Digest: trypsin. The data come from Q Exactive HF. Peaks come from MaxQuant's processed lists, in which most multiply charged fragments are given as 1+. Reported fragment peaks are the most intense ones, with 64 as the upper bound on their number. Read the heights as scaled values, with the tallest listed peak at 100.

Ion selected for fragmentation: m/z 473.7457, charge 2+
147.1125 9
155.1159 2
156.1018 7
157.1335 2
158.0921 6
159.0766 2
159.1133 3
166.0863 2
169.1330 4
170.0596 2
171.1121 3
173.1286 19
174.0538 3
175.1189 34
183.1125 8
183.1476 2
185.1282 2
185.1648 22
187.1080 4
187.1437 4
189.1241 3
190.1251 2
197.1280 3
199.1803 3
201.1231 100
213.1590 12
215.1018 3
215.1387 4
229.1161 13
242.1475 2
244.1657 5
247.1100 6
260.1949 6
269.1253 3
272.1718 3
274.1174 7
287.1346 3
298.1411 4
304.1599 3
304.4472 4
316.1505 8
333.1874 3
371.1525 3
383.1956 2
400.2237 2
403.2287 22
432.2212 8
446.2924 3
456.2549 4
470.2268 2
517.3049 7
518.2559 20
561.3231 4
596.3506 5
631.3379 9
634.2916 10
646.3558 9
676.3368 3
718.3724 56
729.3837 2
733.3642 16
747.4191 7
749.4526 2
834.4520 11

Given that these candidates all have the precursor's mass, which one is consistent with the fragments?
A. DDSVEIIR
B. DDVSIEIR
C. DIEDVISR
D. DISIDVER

Candidate D: DISIDVER.

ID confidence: firm, 99%
Peak assignments: {"158.0921": "y1-NH3", "175.1189": "y1", "187.1080": "internal-DV-CO", "201.1231": "a2", "215.1018": "internal-DV", "229.1161": "b2", "287.1346": "y2-NH3", "298.1411": "b3-H2O", "304.1599": "y2", "316.1505": "b3", "403.2287": "y3", "518.2559": "y4", "631.3379": "y5", "718.3724": "y6"}